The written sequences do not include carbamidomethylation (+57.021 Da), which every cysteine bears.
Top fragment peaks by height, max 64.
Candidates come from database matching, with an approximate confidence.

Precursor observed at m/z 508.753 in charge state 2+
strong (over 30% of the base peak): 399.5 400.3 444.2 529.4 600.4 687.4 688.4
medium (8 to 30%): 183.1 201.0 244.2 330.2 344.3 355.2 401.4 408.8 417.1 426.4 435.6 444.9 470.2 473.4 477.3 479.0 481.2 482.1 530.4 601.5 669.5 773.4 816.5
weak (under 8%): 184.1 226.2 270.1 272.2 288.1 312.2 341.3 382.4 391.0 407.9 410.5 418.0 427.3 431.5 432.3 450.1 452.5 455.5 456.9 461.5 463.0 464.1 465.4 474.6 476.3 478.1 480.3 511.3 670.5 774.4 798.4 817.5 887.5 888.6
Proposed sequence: [Acetyl]-SAESAERPK (confident)
Chemical formula: C41H69N13O17; Calculated monoisotopic mass: 1015.4934 Da; Explained intensity: 66%; Bond coverage: 7 of 8; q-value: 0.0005; Protein: DNA/RNA-binding protein Alba-like domain-containing protein (C4B63_51g844c, A0A2V2V474); Protein positions: 2-10; Observed mass: 1015.491 Da; Order taken from the database: P8-K9
Interpreted peaks: 183.1: b2-H2O | 226.2: y2-H2O | 244.2: y2 | 312.2: b3-H2O | 330.2: b3 | 344.3: y6²⁺ | 382.4: y3-H2O | 400.3: y3 | 401.4: y3 iso1 | 408.8: y7²⁺ | 417.1: b4 | 418.0: b4 iso1 | 444.2: y8²⁺ | 470.2: b5-H2O | 511.3: y4-H2O | 529.4: y4 | 530.4: y4 iso1 | 600.4: y5 | 601.5: y5 iso1 | 669.5: y6-H2O | 687.4: y6 | 688.4: y6 iso1 | 773.4: b7 | 774.4: b7 iso1 | 798.4: y7-H2O | 816.5: y7 | 817.5: y7 iso1 | 887.5: y8

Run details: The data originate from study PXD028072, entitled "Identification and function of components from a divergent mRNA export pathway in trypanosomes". The sample was sourced from Trypanosoma cruzi Dm28c. Experimental condition: strain: Dm28c; treatment: pull-down bait TceIF4AIII. Proteins were digested with trypsin. Mass spectrometer used: LTQ Orbitrap XL ETD. MS2 resolution: low (0.5 m/z tolerance).